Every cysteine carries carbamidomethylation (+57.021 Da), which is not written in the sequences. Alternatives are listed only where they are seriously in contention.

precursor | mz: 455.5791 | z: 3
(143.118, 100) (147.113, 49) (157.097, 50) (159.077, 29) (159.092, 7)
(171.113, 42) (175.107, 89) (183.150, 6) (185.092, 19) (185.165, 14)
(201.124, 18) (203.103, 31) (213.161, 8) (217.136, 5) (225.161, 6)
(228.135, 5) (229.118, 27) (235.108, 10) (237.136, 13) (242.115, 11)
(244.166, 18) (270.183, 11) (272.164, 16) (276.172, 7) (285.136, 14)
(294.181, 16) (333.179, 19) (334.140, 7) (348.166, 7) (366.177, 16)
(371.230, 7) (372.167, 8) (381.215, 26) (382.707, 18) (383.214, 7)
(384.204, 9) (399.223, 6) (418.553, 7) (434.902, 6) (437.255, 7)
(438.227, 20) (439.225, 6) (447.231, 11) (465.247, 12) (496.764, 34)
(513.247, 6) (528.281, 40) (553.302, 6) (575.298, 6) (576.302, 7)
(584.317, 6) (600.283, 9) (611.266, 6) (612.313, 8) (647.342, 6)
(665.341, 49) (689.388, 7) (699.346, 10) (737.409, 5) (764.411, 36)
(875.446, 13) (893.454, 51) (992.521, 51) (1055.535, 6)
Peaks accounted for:
* 147.113 = y1
* 294.181 = y2
* 381.215 = y3
* 528.281 = y4
* 665.341 = y5
* 764.411 = y6
* 382.707 = y6^2
* 893.454 = y7
* 447.231 = y7^2
* 992.521 = y8
* 496.764 = y8^2
* 553.302 = y9^2
* 203.103 = b2
* 276.172 = y2-H2O
* 875.446 = y7-H2O
* 438.227 = y7-H2O^2
* 185.092 = b2-H2O
* 242.115 = b3-H2O
* 175.107 = a2
* 143.118 = int(GI-CO)
* 159.077 = int(TG)
* 171.113 = int(GI)
* 185.165 = int(IV-CO)
* 201.124 = int(VE-CO)
* 213.161 = int(IV)
* 229.118 = int(VE)
* 235.108 = int(FS)
* 237.136 = int(VH)
* 270.183 = int(GIV)
* 285.136 = int(HF)
* 348.166 = int(EVH-H2O)
* 366.177 = int(EVH)
* 371.230 = int(TGIV)
* 372.167 = int(HFS)
* 384.204 = int(VHF)
* 399.223 = int(GIVE)
* 465.247 = int(VEVH)
* 513.247 = int(EVHF)
Candidate peptides:
* TTGIVEVHFSFK	0.99
Modified residues: none; Mass error: +1.4 ppm; Share of listed intensity explained: 79%; Bond coverage: 10 of 11; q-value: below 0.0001; Precursor neutral mass: 1363.715 Da; Order not shown by the fragments: none

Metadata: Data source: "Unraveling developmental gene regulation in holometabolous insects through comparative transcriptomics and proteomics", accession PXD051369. The biological material was derived from Bombyx mori. The sample: material: whole animal; time: pupa, day 3 post-pupation; stage: pupa. The protease here was trypsin. These are HCD spectra acquired on Orbitrap Exploris 480.